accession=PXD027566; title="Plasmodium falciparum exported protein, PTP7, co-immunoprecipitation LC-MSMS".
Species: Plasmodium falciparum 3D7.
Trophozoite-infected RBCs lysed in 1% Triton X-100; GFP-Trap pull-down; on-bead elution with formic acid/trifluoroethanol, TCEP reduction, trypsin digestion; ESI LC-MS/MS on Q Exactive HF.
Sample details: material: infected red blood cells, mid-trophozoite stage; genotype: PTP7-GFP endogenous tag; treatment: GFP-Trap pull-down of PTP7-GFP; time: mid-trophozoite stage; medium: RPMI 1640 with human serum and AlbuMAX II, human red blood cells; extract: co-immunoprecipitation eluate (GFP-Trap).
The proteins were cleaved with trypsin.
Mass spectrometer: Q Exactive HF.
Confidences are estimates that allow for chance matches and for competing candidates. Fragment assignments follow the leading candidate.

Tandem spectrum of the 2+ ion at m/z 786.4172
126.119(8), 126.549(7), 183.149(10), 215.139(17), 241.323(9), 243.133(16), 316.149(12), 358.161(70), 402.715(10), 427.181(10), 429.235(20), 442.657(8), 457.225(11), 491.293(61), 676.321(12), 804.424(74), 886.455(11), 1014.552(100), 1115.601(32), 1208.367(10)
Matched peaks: y4 at 491.293, y7 +PTD at 804.424, y7++ at 402.715, y9 +PI at 1014.552, y10 +T at 1115.601, b2 +IE at 243.133, b3 +D at 358.161, b4 +V at 457.225, a2 at 215.139, a4 at 429.235, int DVT at 316.149
Proposed peptide: IEDVTPIPTDSTRK [0.90]
Mods: none | Theoretical neutral mass: 1570.8203 Da | Matched intensity: 83% | Bond coverage: 6 of 13 | Source protein: 40S ribosomal protein S11 (PF3D7_0516200, A0A5K1K925) | Taxon: Plasmodium falciparum | Observed mass: 1570.820 Da